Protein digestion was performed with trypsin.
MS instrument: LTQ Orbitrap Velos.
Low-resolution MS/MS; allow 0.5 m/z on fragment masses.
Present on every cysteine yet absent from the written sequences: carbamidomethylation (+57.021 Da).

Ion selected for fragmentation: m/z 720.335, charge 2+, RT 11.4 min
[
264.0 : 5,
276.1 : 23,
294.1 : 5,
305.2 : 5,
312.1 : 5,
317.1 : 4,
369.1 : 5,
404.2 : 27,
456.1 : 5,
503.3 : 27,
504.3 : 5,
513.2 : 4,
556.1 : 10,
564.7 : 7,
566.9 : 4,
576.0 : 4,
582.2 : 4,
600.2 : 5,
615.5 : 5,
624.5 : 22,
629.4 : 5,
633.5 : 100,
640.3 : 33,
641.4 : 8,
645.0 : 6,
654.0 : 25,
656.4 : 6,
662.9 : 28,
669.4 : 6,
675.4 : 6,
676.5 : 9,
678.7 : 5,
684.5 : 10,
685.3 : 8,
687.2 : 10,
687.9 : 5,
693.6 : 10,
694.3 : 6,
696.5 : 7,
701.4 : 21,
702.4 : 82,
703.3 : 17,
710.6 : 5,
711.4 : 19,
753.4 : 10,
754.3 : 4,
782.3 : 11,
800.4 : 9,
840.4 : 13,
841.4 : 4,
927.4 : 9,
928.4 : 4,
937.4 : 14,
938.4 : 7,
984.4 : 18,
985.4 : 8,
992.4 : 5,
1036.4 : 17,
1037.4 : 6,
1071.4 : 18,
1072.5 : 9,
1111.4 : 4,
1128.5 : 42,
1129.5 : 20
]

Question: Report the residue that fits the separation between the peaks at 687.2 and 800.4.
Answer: The residue mass of leucine or isoleucine (L/I) is 113.1, which matches the gap of 113.2.

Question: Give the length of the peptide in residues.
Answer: Peptide length = 14 residues.

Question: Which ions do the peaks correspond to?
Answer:
294.1 b3-H2O
312.1 b3
369.1 b4
404.2 y3
456.1 b5
503.3 y4
504.3 y4 isotope
513.2 b6
582.2 b7-H2O
600.2 b7
633.5 y12++
640.3 y5
641.4 y5 isotope
654.0 b13++
669.4 b8-H2O
687.2 b8
711.4 prec-H2O++
753.4 y6
754.3 y6 isotope
782.3 b9-H2O
800.4 b9
840.4 y7
841.4 y7 isotope
927.4 y8
928.4 y8 isotope
937.4 b10
938.4 b10 isotope
984.4 y9
985.4 y9 isotope
1036.4 b11
1037.4 b11 isotope
1071.4 y10
1072.5 y10 isotope
1111.4 y11-NH3
1128.5 y11
1129.5 y11 isotope

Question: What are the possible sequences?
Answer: SSHGSGSSLHVNRD [99%]

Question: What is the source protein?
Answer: RCG48016, isoform CRA_a (rCG_48016, A6HZW9), residues 84 to 97.

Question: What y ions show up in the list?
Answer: y3, y4, y5, y6, y7, y8, y9, y10, y11 and y12.

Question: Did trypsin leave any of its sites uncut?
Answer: Total missed: 1 (after R13).